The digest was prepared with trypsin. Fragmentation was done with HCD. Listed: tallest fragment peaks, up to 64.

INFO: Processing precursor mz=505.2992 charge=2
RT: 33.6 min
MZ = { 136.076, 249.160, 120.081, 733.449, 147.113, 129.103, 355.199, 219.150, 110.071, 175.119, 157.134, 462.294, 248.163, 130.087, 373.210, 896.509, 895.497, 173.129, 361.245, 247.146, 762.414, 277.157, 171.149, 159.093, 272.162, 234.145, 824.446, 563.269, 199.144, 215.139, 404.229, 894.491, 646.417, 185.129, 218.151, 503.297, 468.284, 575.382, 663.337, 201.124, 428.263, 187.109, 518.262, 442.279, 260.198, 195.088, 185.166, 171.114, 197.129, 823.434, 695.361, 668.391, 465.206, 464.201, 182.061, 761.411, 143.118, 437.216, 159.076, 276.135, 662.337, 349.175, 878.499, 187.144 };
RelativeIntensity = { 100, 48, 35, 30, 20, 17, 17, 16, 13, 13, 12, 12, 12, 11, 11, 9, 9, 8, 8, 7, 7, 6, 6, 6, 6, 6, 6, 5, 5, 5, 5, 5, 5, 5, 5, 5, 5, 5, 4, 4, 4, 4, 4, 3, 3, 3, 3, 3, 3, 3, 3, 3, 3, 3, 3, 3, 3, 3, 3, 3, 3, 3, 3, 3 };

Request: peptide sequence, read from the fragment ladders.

Since the precursor at m/z 505.2992 has charge 2+, its neutral mass is 1008.584 Da.

y ladder as read from the C-terminus, with water plus a proton (19.018) as the base:
y1 147.113: +128.095 = K
y2 248.163: +101.050 = T
y3 361.245: +113.082 = L/I
y4 462.294: +101.049 = T
y5 575.382: +113.088 = L/I
y6 646.417: +71.035 = A
y7 733.449: +87.032 = S
y8 896.509: +163.060 = Y
The whole peptide (MH+) lies 113.08 above the last y ion, matching L/I

Spectrum assigned to LYSAITITK (calc. 1008.586 Da). The steps do not tell L from I, so the letters chosen there are not shown by the ladders.

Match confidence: very high, 99%
Ion assignments: y_1-H2O 129.103; y_1-NH3 130.087; immonium Y 136.076; y_1 147.113; int. AI-CO 157.134; int. SA 159.076; int. AI 185.129; int. IT-CO 187.144; int. IT-H2O 197.129; int. IT 215.139; y_2 248.163; a_2 249.160; int. SAI 272.162; b_2 277.157; y_3 361.245; int. SAIT 373.210; y_4 462.294; y_5 575.382; y_6 646.417; y_7 733.449; y_8-H2O 878.499; y_8 896.509